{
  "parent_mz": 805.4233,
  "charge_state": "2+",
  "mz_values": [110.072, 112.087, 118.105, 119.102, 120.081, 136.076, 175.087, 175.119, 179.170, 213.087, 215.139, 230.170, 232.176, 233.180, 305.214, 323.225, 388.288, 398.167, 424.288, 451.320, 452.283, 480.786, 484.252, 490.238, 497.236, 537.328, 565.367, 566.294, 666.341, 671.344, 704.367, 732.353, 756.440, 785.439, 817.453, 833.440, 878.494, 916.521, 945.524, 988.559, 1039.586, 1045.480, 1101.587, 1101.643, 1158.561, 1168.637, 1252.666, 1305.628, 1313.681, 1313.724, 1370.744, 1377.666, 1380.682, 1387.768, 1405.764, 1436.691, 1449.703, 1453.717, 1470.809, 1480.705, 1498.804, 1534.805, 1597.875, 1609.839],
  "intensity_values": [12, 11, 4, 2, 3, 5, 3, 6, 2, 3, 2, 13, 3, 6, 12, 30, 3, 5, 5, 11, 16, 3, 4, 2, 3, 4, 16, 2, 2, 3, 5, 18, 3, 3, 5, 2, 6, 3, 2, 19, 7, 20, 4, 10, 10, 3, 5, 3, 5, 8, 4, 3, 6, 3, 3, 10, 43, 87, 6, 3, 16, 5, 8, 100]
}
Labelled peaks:
112.087,imm(R-NH3)
120.081,imm(F)
305.214,whole tag
424.288,a1
452.283,b1
565.367,b2
732.353,y6
878.494,b5
1045.480,y9
1158.561,y10
1405.764,b9
1534.805,b10
1609.839,parent
Top candidate: (+304.21)-FLPSELREEEG - 0.99
Modifications: a TMTpro tag on the N-terminus | Molecular formula: C65[13C]7H113N15[15N]2O24 | Calculated monoisotopic mass: 1608.8320 Da | Backbone bonds with an ion: 5 of 10 | Species: Python bivittatus

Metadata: Organism: Python bivittatus. The sample: material: heart ventricle tissue; mixed: pooled feeding timepoints (TMT multiplex). The peptides come from proteins digested with trypsin. Mass spectrometer: Q Exactive HF-X. The software merged each recognised isotope cluster into one peak at charge 1.